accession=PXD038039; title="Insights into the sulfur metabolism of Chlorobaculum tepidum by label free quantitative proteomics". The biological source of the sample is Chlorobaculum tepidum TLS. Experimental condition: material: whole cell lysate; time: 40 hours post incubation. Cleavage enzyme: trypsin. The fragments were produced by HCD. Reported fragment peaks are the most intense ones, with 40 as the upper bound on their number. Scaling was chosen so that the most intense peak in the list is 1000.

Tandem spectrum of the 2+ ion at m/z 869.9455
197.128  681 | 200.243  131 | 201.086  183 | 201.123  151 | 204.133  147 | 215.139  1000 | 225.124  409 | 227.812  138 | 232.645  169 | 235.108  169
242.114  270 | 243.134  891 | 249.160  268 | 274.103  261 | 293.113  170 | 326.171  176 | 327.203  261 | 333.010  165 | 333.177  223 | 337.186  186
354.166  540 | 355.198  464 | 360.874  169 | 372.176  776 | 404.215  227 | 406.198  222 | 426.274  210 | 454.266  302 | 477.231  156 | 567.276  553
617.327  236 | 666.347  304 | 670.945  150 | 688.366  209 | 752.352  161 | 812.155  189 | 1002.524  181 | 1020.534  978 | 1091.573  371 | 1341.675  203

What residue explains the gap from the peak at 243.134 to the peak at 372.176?
The gap comes to 129.042. The residue that fits is glutamate (E), residue mass 129.043.

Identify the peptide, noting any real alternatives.
  EIELYAPGSIVYAEGK, confident

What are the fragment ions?
215.139 -> a2; 1020.534 -> y10; 243.134 -> b2; 372.176 -> b3; 567.276 -> y5; 354.166 -> b3-H2O; 355.198 -> int. PGSI; 225.124 -> b2-H2O; 1091.573 -> y11; 666.347 -> y6; 454.266 -> int. PGSIV; 242.114 -> int. PGS; 617.327 -> int. PGSIVY; 404.215 -> y4; 333.177 -> y3; 406.198 -> int. ELY; 201.086 -> int. AE; 1002.524 -> y10-H2O; 235.108 -> int. YA; 477.231 -> int. ELYA; 201.123 -> int. SI; 204.133 -> y2

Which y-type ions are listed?
y2, y3, y4, y5, y6, y10 and y11.

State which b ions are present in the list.
b2 and b3.

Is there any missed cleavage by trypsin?
There are none.

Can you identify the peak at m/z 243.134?
mz=243.134; ion=b2; description=the first 2 residues (EI), charge 1+